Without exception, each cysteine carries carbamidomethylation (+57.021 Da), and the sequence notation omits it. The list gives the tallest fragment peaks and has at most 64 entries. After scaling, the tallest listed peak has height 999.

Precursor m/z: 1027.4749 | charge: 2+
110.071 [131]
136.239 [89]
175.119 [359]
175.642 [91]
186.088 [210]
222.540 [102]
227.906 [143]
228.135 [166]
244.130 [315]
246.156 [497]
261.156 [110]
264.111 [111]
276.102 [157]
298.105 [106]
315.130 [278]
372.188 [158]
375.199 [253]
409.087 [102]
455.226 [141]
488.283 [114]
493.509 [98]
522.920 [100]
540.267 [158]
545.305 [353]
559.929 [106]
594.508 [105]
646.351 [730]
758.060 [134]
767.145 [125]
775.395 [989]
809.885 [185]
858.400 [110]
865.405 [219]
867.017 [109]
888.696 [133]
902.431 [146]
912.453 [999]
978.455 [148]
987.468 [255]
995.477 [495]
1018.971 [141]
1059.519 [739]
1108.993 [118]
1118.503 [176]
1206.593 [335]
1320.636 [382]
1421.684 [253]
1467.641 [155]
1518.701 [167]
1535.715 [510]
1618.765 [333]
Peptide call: SGVQM[Oxidation]NTNFFHETGLEAR
Estimated confidence: 99%
Next best: -
Matched intensity: 68%; Bonds covered: 15 of 17; Precursor neutral mass: 2052.935 Da
Annotation:
175.119: y1
246.156: y2
375.199: y3
488.283: y4
545.305: y5
646.351: y6
775.395: y7
912.453: y8
1059.519: y9
1206.593: y10
1320.636: y11
1421.684: y12
1535.715: y13
244.130: b3
372.188: b4
1518.701: y13-NH3
1618.765: y14-CH4SO
455.226: b5-CH4SO
995.477: prec-CH4SO++
228.135: int(VQ)
276.102: int(QM[Oxidation])
110.071: imm. H
Probable second peptide in the scan: GQELCADYSENTFTEYK (2+, m/z 1027.94): b2 186.088, b3 315.130, y4 540.267, y7 902.431, y9 1118.503

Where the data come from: Digest: trypsin. MS/MS acquired on Q Exactive.